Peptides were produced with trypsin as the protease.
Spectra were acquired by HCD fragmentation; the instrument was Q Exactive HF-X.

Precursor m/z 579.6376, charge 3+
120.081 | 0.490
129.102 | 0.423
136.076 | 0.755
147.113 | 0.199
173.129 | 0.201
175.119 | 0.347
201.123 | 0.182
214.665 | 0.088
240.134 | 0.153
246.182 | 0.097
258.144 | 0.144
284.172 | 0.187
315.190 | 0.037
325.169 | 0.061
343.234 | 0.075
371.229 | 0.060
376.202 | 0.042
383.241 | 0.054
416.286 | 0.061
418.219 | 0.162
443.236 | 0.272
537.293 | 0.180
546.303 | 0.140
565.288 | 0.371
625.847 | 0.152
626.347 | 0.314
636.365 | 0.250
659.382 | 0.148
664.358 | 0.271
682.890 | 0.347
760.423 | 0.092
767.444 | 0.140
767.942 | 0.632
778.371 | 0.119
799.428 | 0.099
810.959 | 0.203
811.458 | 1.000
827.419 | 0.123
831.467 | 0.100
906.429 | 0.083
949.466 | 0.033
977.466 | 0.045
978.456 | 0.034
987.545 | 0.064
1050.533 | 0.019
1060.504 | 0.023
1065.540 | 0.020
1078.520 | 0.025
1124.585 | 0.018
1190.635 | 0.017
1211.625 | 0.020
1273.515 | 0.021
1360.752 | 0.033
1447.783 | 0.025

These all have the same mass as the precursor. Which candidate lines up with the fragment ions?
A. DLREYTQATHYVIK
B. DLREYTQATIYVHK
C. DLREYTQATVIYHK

B, sequence DLREYTQATIYVHK.

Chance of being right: 0.99
Marked peaks: 147.113 -> y1+; 284.172 -> y2+; 383.241 -> y3+; 546.303 -> y4+; 659.382 -> y5+; 760.423 -> y6+; 831.467 -> y7+; 778.371 -> b6+; 906.429 -> b7+; 977.466 -> b8+; 1078.520 -> b9+; 129.102 -> y1-H2O+; 1060.504 -> b9-H2O+; 201.123 -> a2+; 949.466 -> a8+; 136.076 -> Y immonium